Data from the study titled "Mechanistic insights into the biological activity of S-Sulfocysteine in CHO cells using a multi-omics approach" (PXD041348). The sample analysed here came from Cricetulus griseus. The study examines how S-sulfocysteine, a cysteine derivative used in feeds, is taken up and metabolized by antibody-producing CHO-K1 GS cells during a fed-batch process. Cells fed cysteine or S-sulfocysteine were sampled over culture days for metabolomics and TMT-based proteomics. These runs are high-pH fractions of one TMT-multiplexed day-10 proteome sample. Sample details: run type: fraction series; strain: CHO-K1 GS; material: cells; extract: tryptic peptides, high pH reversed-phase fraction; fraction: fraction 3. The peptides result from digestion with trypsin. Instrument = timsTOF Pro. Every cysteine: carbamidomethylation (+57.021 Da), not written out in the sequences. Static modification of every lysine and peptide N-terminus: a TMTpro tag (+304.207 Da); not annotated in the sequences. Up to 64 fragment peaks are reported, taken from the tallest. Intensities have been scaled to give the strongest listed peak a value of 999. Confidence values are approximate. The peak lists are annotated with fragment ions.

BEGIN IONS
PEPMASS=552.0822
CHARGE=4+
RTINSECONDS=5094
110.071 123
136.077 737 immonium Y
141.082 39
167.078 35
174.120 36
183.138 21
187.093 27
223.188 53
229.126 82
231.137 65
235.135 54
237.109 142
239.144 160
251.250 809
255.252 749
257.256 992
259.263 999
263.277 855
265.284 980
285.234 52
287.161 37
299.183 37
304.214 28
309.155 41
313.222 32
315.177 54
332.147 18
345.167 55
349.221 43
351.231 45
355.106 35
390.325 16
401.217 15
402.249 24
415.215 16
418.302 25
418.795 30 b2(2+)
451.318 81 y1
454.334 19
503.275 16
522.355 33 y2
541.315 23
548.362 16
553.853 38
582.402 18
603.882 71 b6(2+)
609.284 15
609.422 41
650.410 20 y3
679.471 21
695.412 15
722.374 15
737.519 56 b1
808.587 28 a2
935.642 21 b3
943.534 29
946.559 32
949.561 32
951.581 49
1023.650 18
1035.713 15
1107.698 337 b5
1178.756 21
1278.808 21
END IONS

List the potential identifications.
* KVVGDVAYDQAK (confident, 99%)

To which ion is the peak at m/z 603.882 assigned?
The ion at m/z 603.882 is b6(2+), corresponding to the first 6 residues (KVVGDV), charge 2+.

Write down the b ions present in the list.
b1, b2, b3, b5 and b6.

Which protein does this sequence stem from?
C-1-tetrahydrofolate synthase, cytoplasmic (H671_5g14786, A0A061HZ51), residues 251 to 262; it is shared, with other genes numbering 2.

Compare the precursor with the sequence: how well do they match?
Against the calculated m/z of 552.0819, the error is +0.5 ppm.